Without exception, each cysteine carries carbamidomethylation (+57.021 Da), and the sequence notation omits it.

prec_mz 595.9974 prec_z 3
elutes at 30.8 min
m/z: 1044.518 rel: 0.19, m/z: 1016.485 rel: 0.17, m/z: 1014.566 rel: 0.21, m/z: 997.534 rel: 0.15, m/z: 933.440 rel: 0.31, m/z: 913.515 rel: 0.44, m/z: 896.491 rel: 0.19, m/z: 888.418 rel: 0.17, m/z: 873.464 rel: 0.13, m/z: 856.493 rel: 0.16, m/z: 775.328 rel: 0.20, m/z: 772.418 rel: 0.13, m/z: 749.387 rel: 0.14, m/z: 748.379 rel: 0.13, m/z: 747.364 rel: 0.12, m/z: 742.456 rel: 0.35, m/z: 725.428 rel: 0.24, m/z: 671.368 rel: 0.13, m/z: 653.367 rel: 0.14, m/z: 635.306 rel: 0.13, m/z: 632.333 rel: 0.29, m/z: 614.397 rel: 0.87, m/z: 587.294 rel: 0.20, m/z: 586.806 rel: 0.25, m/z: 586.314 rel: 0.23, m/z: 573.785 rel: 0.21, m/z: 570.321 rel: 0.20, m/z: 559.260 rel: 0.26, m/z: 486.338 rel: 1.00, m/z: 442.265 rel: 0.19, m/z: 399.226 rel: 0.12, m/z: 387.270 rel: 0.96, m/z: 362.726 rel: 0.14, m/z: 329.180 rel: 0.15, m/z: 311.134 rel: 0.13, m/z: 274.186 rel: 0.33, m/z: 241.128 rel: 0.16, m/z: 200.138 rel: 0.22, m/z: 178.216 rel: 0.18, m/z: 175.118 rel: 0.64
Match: AKEIQTTTGNQQVLVR (confident)
Mods: none; Intensity explained: 65%; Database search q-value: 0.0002; Precursor neutral mass: 1784.970 Da; Termini: one end was not made by the enzyme; Order not fixed by the main ion series: A1-K2
Peak identities:
  486.338 y4+
  387.270 y3+
  614.397 y5+
  175.118 y1+
  913.515 y8+
  742.456 y6+
  274.186 y2+
  725.428 y6-NH3+
  200.138 b2+
  1014.566 y9+
  570.321 b5+
  442.265 b4+
  1044.518 b10+
  896.491 y8-NH3+
  856.493 y7+
  997.534 y9-NH3+
  329.180 b3+
  772.418 b7+
  671.368 b6+
  873.464 b8+

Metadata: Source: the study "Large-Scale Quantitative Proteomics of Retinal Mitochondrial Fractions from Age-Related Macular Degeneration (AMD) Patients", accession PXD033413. Source organism: Homo sapiens. Peptides were generated by digestion with trypsin. Instrument for these spectra: Orbitrap Fusion Lumos.